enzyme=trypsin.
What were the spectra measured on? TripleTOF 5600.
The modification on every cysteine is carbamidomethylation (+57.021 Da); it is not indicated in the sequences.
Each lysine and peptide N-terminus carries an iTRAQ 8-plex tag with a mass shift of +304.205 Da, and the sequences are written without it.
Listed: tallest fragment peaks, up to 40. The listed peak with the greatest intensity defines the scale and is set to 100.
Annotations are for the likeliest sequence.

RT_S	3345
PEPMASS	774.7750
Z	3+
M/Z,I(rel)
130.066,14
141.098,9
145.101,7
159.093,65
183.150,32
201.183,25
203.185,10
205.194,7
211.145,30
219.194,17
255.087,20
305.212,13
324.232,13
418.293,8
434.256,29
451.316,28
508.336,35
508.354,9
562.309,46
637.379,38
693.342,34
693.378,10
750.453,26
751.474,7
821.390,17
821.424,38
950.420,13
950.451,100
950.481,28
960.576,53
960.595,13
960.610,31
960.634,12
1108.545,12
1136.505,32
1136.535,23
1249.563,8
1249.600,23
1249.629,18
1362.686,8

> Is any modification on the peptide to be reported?
No reportable modification.

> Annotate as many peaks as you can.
{"y1 +K": 451.316, "y2 +G": 508.336, "y3 +E": 637.379, "y4 +L": 750.453, "y6 +PL": 960.610, "b1 +E": 434.256, "b2 +Q": 562.309, "b3 +M": 693.342, "b4 +Q": 821.424, "b5 +E": 950.451, "b6 +W": 1136.535, "b7 +L": 1249.629, "b8 +I": 1362.686, "IP-28 internal": 183.150, "IP internal": 211.145, "imm. W": 159.093, "intact tag": 305.212}

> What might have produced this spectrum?
EQMQEWLIPLLEGK (confident, 99%)

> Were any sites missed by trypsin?
It has none.

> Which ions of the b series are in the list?
b1, b2, b3, b4, b5, b6, b7 and b8.